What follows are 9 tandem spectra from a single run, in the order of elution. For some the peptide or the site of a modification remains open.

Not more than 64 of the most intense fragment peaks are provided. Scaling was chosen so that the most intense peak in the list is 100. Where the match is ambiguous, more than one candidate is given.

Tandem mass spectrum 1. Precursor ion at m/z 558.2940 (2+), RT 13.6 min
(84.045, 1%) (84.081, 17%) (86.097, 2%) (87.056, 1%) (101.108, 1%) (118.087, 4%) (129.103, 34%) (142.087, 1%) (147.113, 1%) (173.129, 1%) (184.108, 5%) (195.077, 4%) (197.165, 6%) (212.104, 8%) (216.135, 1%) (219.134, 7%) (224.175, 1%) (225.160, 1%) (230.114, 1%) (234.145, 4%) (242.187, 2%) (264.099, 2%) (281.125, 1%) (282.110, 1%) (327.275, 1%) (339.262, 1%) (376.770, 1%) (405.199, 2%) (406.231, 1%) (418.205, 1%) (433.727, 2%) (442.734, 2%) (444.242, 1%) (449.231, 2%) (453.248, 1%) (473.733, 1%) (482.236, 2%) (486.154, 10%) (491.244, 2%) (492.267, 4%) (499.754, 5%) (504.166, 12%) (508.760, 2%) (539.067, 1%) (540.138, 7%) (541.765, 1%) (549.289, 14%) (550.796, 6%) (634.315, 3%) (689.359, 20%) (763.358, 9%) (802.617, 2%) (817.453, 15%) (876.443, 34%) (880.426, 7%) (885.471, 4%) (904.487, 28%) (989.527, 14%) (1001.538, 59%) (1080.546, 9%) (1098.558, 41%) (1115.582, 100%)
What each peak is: 118.087 (y1+ +V), 219.134 (y2+ +T), 689.359 (y6+), 817.453 (y7+ +K), 904.487 (y8+ +S), 1001.538 (y9+ +P), 212.104 (b2+ +NP), 449.231 (b8++), 499.754 (b9++ +T), 492.267 (y9-H2O++), 195.077 (b2-NH3+), 281.125 (b3-H2O+), 282.110 (b3-NH3+), 405.199 (b7-NH3++), 880.426 (b8-NH3+), 491.244 (b9-NH3++), 87.056 (a1+), 184.108 (a2+), 549.289 (precursor-H2O++), 1115.582 (precursor+), 84.045 (immonium E-H2O), 84.081 (immonium K-NH3), 101.108 (immonium K)
Likeliest peptide: NPSKNREATV - 99%
Share of listed intensity explained: 57%
Bond coverage: 6 of 9
Source protein: F-box-like/WD repeat-containing protein TBL1X (TBL1X, O60907)
Residues: 186-195

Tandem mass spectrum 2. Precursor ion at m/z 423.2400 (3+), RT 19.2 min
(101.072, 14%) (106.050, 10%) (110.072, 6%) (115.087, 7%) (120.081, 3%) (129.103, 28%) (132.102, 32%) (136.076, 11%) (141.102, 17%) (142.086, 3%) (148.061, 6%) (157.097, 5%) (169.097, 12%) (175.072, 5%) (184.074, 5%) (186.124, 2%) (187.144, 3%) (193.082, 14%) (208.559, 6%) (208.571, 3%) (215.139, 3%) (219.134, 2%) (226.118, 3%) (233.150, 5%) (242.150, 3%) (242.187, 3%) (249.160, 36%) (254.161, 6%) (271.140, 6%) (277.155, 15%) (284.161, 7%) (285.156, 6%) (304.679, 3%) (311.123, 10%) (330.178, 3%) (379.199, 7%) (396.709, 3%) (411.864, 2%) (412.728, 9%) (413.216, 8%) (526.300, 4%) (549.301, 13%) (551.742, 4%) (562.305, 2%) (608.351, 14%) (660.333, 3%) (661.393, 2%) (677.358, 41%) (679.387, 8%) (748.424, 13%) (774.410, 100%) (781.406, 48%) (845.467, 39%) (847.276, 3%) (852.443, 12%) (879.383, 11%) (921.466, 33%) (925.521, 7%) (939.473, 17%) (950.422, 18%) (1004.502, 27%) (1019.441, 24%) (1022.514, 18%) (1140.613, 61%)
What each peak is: 132.102 (y1+ +L), 219.134 (y2+ +S), 157.097 (b3++ +SPK), 249.160 (b5++ +AL), 774.410 (b7+ +NY), 921.466 (b8+ +F), 379.199 (b7-NH3++), 120.081 (immonium F), 136.076 (immonium Y)
Likeliest peptide: SPKALNYFKSL - 85%
Share of listed intensity explained: 27%
Bond coverage: 6 of 10
Source protein: Tudor domain-containing protein 15 (TDRD15, B5MCY1)
Residues: 137-147

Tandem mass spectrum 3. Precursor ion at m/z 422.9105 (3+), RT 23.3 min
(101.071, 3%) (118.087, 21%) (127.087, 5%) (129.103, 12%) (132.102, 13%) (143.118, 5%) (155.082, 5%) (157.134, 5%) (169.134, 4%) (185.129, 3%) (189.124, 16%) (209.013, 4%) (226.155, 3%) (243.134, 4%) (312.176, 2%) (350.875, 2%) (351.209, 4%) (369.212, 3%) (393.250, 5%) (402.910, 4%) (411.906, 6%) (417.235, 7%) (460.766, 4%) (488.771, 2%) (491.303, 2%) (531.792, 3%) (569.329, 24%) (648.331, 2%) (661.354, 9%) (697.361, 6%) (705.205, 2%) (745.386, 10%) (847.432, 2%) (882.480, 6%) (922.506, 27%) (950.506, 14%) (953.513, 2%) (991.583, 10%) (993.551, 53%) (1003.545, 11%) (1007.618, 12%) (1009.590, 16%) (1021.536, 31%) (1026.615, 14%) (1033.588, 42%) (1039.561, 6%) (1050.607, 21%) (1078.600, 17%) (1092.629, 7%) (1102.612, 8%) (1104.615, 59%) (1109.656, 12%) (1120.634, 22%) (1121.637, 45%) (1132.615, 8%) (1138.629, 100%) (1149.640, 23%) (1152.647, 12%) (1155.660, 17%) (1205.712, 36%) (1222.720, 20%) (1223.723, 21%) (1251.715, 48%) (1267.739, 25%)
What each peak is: 118.087 (y1+ +V), 189.124 (y2+ +A), 1138.629 (y11+), 226.155 (b2+ +KP), 697.361 (b6+), 882.480 (b8+ +KG), 1078.600 (b10+ +PV), 1149.640 (b11+ +A), 1132.615 (b11-NH3+), 1050.607 (a10+), 1121.637 (a11+), 417.235 (precursor-NH3+++)
Likeliest peptide: KPREEGKGPVAV - 99%
Share of listed intensity explained: 29%
Bond coverage: 6 of 11
Source protein: Nonsense-mediated mRNA decay factor SMG9 (SMG9, Q9H0W8)
Residues: 102-113

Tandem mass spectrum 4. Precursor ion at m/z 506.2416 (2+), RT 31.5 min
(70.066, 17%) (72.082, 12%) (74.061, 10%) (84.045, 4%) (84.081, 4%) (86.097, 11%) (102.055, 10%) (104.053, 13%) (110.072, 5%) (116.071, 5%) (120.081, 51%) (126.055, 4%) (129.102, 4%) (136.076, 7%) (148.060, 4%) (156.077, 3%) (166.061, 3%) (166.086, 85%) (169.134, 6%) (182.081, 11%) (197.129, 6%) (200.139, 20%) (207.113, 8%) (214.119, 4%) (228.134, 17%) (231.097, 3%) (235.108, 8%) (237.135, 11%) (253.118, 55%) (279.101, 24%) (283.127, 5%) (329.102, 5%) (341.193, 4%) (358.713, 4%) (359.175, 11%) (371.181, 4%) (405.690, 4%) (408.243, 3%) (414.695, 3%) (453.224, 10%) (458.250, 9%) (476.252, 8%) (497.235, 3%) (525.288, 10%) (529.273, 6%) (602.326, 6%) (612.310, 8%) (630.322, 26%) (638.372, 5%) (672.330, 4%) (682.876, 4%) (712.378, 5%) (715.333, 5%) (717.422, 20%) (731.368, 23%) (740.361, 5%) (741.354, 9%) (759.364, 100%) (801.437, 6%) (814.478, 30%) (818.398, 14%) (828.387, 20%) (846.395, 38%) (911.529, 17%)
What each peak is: 166.086 (y1+ +F), 253.118 (y2+ +S), 341.193 (b3+ +SPR), 529.273 (b5+ +TS), 630.322 (b6+ +T), 759.364 (b7+ +E), 846.395 (b8+ +S), 235.108 (y2-H2O+), 612.310 (b6-H2O+), 741.354 (b7-H2O+), 371.181 (b7-H2O++), 828.387 (b8-H2O+), 414.695 (b8-H2O++), 602.326 (a6+), 731.368 (a7+), 818.398 (a8+), 497.235 (precursor-H2O++), 231.097 (internal TE), 672.330 (internal PRTSTE), 70.066 (immonium P), 74.061 (immonium T), 84.045 (immonium E-H2O), 102.055 (immonium E), 120.081 (immonium F)
Likeliest peptide: SPRTSTESF - 99%
Share of listed intensity explained: 60%
Bond coverage: 5 of 8
Source protein: Rho guanine nucleotide exchange factor 12 (ARHGEF12, Q9NZN5)
Residues: 1327-1335

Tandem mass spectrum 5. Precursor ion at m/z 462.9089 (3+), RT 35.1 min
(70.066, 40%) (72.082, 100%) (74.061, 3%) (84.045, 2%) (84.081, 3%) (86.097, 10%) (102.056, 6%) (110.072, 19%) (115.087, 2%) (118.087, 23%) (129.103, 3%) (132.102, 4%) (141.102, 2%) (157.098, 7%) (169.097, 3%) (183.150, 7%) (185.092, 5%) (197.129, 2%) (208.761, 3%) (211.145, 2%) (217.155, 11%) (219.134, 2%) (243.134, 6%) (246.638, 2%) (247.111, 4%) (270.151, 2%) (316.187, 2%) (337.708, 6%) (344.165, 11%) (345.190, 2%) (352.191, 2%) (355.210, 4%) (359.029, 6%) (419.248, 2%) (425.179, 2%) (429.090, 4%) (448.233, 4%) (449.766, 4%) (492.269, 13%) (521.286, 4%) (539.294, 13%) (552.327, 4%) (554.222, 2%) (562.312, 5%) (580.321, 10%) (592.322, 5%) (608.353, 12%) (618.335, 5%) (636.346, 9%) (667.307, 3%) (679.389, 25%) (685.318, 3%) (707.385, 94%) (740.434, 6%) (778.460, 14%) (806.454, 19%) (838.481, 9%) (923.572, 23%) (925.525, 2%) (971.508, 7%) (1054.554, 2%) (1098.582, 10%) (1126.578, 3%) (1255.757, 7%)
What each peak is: 132.102 (y1+ +L), 685.318 (y6+), 448.233 (y8++ +PL), 355.210 (b3+ +TPR), 492.269 (b4+ +H), 246.638 (b4++), 1126.578 (b10+), 243.134 (y2-H2O+), 667.307 (y6-H2O+), 971.508 (b9-H2O+), 74.061 (a1+), 1098.582 (a10+), 70.066 (immonium P), 84.045 (immonium E-H2O), 86.097 (immonium L/I), 102.056 (immonium E), 110.072 (immonium H)
Likeliest peptide: TPRHPLEGTHEL - 90%
Share of listed intensity explained: 22%
Bond coverage: 5 of 11
Source protein: Zinc finger CCCH domain-containing protein 7A (ZC3H7A, Q8IWR0)
Residues: 431-442
Likely also present: SPRPTPAVV (2+), giving 118.087 (y1+), 185.092 (b2+), 217.155 (y2+), 539.294 (b5+), 636.346 (b6+), 707.385 (b7+), 806.454 (b8+)

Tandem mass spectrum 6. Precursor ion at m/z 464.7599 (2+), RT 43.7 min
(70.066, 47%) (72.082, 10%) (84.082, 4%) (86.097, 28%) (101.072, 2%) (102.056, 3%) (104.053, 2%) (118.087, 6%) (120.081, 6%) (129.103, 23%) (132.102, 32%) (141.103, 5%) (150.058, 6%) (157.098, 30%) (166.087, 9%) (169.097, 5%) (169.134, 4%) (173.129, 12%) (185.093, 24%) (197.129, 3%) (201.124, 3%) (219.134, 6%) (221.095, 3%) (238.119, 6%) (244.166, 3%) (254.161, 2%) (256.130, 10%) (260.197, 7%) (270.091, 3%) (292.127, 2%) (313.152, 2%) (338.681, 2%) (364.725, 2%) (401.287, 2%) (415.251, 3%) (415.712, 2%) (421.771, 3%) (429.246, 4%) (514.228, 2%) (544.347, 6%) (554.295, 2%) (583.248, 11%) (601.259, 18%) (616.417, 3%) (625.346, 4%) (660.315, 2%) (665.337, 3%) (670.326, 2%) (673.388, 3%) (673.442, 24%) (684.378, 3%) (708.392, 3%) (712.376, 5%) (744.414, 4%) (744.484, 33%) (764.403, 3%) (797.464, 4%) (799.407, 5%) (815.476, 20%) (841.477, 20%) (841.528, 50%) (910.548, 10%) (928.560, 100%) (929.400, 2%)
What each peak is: 132.102 (y1+ +L), 260.197 (y2+ +K), 244.166 (y4++ +QV), 544.347 (y5+ +G), 673.388 (y6+ +E), 841.477 (y8+ +PA), 185.093 (b2+ +SP), 256.130 (b3+ +A), 238.119 (b3-H2O+), 157.098 (a2+), 70.066 (immonium P), 72.082 (immonium V), 84.082 (immonium K-NH3), 86.097 (immonium L/I), 101.072 (immonium Q), 102.056 (immonium E)
Likeliest peptide: SPAEGQVKL - 99%
Share of listed intensity explained: 35%
Bond coverage: 7 of 8
Source protein: ETS-related transcription factor Elf-4 (ELF4, Q99607)
Residues: 383-391
Likely also present: SPAGSKLRL (2+), giving 313.152 (b4+), 401.287 (y3+), 616.417 (y5+), 673.442 (y6+), 797.464 (b8+), 841.528 (y8+)

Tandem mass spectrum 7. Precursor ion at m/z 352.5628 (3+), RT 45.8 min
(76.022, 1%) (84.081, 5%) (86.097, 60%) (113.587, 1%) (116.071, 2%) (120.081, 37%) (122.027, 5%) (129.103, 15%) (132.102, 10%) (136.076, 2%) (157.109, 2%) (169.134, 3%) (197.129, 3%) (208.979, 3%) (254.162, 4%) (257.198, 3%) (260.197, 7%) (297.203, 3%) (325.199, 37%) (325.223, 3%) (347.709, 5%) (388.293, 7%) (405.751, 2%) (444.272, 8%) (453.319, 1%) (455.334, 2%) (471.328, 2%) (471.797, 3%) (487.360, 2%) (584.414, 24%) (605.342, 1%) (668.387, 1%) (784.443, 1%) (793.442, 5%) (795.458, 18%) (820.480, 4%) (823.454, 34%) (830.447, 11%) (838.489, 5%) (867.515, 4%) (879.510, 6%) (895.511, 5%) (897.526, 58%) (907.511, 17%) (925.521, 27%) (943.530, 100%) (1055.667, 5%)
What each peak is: 132.102 (y1+ +L), 260.197 (y2+ +K), 388.293 (y3+ +K), 487.360 (y4+ +V), 584.414 (y5+ +P), 254.162 (b2+ +RP), 325.199 (b3+ +A), 668.387 (b6+ +FPV), 297.203 (a3+), 1055.667 (precursor+), 325.223 (internal PVK), 453.319 (internal PVKK), 84.081 (immonium K-NH3), 86.097 (immonium L/I), 120.081 (immonium F)
Likeliest peptide: RPAFPVKKL - 99%
Share of listed intensity explained: 36%
Bond coverage: 7 of 8
Source protein: Chromatin assembly factor 1 subunit A (CHAF1A, Q13111)
Residues: 24-32

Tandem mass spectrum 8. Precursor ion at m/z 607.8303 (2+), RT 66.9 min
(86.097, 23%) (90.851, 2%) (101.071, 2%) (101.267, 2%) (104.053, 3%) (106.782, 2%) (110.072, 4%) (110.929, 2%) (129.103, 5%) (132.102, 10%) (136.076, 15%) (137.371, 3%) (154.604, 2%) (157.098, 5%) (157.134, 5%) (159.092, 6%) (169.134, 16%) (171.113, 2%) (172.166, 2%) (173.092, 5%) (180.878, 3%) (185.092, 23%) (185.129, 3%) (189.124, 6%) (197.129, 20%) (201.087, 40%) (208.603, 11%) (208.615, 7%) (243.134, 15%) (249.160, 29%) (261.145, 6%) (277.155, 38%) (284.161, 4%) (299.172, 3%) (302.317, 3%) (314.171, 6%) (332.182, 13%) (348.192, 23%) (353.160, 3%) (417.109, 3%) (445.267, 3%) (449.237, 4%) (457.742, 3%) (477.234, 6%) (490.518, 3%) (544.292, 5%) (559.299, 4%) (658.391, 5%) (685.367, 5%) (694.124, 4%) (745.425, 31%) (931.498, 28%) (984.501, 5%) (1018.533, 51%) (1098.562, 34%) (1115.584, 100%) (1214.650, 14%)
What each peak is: 132.102 (y1+ +L), 189.124 (y2+ +G), 658.391 (y6+), 745.425 (y7+ +S), 931.498 (y8+ +W), 1018.533 (y9+ +S), 1115.584 (y10+ +P), 197.129 (b2+ +VP), 284.161 (b3+ +S), 685.367 (b6+ +WSK), 171.113 (y2-H2O+), 299.172 (y3-H2O+), 457.742 (y8-NH3++), 1098.562 (y10-NH3+), 169.134 (a2+), 1214.650 (precursor+), 157.098 (internal PS-CO), 185.092 (internal PS), 86.097 (immonium L/I), 101.071 (immonium Q), 159.092 (immonium W)
Likeliest peptide: VPSWSKVNQGL - 99%
Share of listed intensity explained: 57%
Bond coverage: 8 of 10
Source protein: Serine/threonine-protein phosphatase 2A activator (PTPA, Q15257)
Residues: 316-326

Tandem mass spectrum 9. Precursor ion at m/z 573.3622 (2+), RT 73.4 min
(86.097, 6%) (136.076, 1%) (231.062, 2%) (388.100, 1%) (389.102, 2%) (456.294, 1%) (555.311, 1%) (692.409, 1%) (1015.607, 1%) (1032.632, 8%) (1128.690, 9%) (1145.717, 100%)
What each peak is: no assignments
Likeliest peptide: no peptide assigned

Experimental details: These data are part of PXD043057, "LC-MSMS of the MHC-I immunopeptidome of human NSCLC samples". In terms of species, the sample is from Homo sapiens. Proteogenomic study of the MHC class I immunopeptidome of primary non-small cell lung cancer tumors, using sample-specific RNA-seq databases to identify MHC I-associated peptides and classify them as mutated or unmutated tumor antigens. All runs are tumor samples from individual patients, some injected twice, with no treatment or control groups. The sample: material: lung tumor tissue; clinical group: non-small cell lung carcinoma; extract: MHC class I immunoprecipitation (W6/32), eluted peptides. No protease step here; the peptides were measured undigested. Spectra were acquired on orbitrap.